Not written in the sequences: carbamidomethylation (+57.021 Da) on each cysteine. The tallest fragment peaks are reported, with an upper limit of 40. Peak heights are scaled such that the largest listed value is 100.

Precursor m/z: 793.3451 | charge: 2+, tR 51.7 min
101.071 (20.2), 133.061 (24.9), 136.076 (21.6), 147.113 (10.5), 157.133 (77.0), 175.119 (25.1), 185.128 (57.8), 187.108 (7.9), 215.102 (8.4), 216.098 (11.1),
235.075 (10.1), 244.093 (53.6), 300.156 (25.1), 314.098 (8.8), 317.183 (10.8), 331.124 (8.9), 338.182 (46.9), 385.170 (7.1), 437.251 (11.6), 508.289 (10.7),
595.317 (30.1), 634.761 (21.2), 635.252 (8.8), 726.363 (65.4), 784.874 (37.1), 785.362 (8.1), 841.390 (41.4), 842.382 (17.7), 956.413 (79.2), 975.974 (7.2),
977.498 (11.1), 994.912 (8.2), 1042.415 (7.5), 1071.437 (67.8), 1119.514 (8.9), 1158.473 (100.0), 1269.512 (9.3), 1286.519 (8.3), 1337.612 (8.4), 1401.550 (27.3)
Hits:
1. ALDQSDN[+0.9840]DMSAVYR (0.99)
PTMs: deamidation on N7; Chemical formula: C64H100N18O27S; Calculated mass: 1584.6726 Da; Matched intensity: 80%; Cleavages seen: 12 of 13; Order not shown by the fragments: A1-L2
Peak labels:
- 101.07: imm. Q
- 136.08: imm. Y
- 157.13: a2
- 175.12: y1
- 185.13: b2
- 216.10: int QS
- 244.09: int DQ
- 300.16: b3
- 331.12: int DQS
- 338.18: y2
- 437.25: y3
- 508.29: y4
- 595.32: y5
- 634.76: y11-H2O++
- 635.25: y11-NH3++
- 726.36: y6
- 841.39: y7
- 956.41: y8
- 1071.44: y9
- 1158.47: y10
- 1269.51: y11-NH3
- 1286.52: y11
- 1401.55: y12

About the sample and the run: The sample is from Homo sapiens. Conditions of this sample: method: Q Exactive, LC-MS/MS. The peptides result from digestion with trypsin. Precursors were fragmented using HCD.